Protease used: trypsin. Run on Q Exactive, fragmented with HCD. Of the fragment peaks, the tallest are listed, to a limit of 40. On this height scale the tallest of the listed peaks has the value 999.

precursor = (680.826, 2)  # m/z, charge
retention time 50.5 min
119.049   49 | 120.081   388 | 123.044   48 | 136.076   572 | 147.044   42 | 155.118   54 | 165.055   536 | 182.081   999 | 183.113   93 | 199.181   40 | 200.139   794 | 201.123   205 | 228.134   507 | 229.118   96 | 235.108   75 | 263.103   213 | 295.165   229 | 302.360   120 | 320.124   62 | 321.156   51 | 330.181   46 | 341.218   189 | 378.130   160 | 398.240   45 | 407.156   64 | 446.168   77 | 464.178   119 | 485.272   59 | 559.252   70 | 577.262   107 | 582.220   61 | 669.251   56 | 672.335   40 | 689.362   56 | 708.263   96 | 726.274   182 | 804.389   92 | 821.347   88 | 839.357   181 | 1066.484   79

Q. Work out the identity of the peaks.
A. 182.081 = y1+ +Y, 295.165 = y2+ +L, 228.134 = b2+ +NI, 341.218 = b3+ +L, 398.240 = b4+ +G, 485.272 = b5+ +S, 689.362 = b7+ +GF, 804.389 = b8+ +D, 1066.484 = b10+ +FD, 672.335 = b7-NH3+, 200.139 = a2+, 201.123 = DL-CO internal, 229.118 = DL internal, 235.108 = FD-CO internal, 263.103 = FD internal, 320.124 = GFD internal, 378.130 = DFD internal, 407.156 = SGFD internal, 120.081 = F immonium, 136.076 = Y immonium

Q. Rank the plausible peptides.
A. NILGSGFDFDLY (99%)

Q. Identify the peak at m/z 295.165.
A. The m/z 295.165 peak is y2+, meaning the last 2 residues (LY), charge 1+.

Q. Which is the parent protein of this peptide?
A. NADH-quinone oxidoreductase subunit F (nuoF, A0AAN5PGK9), residues 156 to 167.

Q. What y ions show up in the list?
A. y1 and y2.

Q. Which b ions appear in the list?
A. b2, b3, b4, b5, b7, b8 and b10.